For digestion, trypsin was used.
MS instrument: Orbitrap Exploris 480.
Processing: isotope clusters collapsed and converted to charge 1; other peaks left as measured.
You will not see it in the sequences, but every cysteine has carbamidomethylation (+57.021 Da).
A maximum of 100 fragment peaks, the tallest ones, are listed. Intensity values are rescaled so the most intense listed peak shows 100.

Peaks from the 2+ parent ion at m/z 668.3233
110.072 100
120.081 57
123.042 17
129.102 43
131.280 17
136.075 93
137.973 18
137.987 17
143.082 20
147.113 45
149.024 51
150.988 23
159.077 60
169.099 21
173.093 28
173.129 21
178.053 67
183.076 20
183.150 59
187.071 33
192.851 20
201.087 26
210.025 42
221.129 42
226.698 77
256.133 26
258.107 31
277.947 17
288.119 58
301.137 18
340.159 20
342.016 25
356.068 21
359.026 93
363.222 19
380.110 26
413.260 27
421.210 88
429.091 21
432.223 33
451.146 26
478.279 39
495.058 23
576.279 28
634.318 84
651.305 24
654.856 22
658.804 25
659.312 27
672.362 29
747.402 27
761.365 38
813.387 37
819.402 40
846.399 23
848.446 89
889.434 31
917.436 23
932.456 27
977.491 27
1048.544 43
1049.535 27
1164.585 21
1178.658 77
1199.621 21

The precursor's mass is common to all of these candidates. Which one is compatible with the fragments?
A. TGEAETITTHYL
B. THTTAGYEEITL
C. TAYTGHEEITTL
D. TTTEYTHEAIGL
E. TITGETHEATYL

Best fit: A

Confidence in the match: very high, 99%
Peak labels: 110.072: immonium H | 136.075: immonium Y | 159.077: b(2) | 258.107: internal-GEA | 288.119: b(3) | 340.159: internal-TTH | 432.223: y(3) | 634.318: y(5) | 747.402: y(6) | 848.446: y(7) | 977.491: y(8)